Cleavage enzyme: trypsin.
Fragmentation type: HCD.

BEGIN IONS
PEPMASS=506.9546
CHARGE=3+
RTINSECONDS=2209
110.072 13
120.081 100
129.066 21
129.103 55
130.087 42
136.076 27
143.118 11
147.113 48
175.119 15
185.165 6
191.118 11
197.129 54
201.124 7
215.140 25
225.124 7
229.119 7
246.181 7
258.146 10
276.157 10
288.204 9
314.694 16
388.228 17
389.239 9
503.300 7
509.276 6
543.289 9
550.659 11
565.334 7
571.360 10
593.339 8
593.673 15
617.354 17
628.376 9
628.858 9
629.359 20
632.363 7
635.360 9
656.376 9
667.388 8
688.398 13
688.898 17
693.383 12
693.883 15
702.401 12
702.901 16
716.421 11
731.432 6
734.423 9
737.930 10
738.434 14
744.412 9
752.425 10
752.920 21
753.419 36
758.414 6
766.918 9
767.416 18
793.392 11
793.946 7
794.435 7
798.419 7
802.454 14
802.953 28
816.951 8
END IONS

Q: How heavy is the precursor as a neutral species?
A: (m/z − 1.00728) × 3 = 1517.842 Da.

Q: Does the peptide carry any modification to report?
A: No reportable modification.

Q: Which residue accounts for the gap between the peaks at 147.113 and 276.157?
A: A gap of 129.044 fits glutamate (E), residue mass 129.043.

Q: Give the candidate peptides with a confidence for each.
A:
1. KREEIFVDIIEK | secure

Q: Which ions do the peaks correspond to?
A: 120.081 = immonium F, 129.103 = y1-H2O, 130.087 = y1-NH3, 147.113 = y1, 258.146 = y2-H2O, 276.157 = y2, 389.239 = y3, 509.276 = b8^2, 543.289 = b4, 617.354 = y5, 628.376 = a5, 656.376 = b5, 716.421 = y6

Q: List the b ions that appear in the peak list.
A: b4, b5 and b8.

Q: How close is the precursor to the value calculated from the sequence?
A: That is an error of -2.2 ppm, since the calculated m/z is 506.9557.